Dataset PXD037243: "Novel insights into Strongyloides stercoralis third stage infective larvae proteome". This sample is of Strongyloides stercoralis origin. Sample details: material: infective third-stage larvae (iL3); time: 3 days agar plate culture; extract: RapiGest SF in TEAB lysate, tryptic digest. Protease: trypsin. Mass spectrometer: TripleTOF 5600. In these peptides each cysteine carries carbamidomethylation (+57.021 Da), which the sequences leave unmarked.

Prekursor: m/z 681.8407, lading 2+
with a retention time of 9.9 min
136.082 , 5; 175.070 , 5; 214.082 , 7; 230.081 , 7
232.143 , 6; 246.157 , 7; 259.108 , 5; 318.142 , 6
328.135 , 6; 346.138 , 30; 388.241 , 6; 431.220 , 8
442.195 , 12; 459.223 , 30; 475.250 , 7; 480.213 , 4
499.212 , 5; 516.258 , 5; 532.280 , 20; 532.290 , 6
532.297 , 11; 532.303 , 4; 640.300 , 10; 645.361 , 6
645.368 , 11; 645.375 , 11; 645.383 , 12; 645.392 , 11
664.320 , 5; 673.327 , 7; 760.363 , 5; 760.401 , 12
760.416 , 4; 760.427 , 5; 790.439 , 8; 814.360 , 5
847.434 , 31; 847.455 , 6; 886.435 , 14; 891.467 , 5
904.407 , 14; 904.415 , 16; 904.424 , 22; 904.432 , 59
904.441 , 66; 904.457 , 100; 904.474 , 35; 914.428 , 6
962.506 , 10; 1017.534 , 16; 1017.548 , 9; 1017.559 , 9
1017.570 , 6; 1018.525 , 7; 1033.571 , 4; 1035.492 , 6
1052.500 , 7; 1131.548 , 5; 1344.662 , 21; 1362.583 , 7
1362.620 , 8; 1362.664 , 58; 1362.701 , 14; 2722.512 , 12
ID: SSGNIGSDIGSGVGR [99%]
Modified residues: none; Molecular formula: C53H91N19O23; Calculated mass: 1361.6535 Da; Precursor mass error: +9.8 ppm; Cleavages seen: 8 of 14; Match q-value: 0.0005; Neutral mass: 1361.667 Da; Stretches of unproven order: G3-N4, G10-V13, G14-R15
What each peak is:
136.082 , 5 "?"; 175.070 , 5 "b2"; 214.082 , 7 "b3-H2O"; 230.081 , 7 "?"
232.143 , 6 "y2"; 246.157 , 7 "?"; 259.108 , 5 "?"; 318.142 , 6 "a4"
328.135 , 6 "?"; 346.138 , 30 "b4"; 388.241 , 6 "?"; 431.220 , 8 "?"
442.195 , 12 "b5-NH3"; 459.223 , 30 "b5"; 475.250 , 7 "?"; 480.213 , 4 "?"
499.212 , 5 "b6-NH3"; 516.258 , 5 "?"; 532.280 , 20 "y6"; 532.290 , 6 "?"
532.297 , 11 "?"; 532.303 , 4 "?"; 640.300 , 10 "?"; 645.361 , 6 "?"
645.368 , 11 "y7"; 645.375 , 11 "?"; 645.383 , 12 "?"; 645.392 , 11 "?"
664.320 , 5 "?"; 673.327 , 7 "precursor-NH3²⁺"; 760.363 , 5 "?"; 760.401 , 12 "y8"
760.416 , 4 "?"; 760.427 , 5 "?"; 790.439 , 8 "?"; 814.360 , 5 "b9-NH3"
847.434 , 31 "y9"; 847.455 , 6 "?"; 886.435 , 14 "y10-H2O"; 891.467 , 5 "?"
904.407 , 14 "?"; 904.415 , 16 "?"; 904.424 , 22 "?"; 904.432 , 59 "?"
904.441 , 66 "y10"; 904.457 , 100 "?"; 904.474 , 35 "?"; 914.428 , 6 "?"
962.506 , 10 "?"; 1017.534 , 16 "y11"; 1017.548 , 9 "?"; 1017.559 , 9 "?"
1017.570 , 6 "?"; 1018.525 , 7 "?"; 1033.571 , 4 "?"; 1035.492 , 6 "?"
1052.500 , 7 "?"; 1131.548 , 5 "b13"; 1344.662 , 21 "?"; 1362.583 , 7 "?"
1362.620 , 8 "?"; 1362.664 , 58 "precursor"; 1362.701 , 14 "?"; 2722.512 , 12 "?"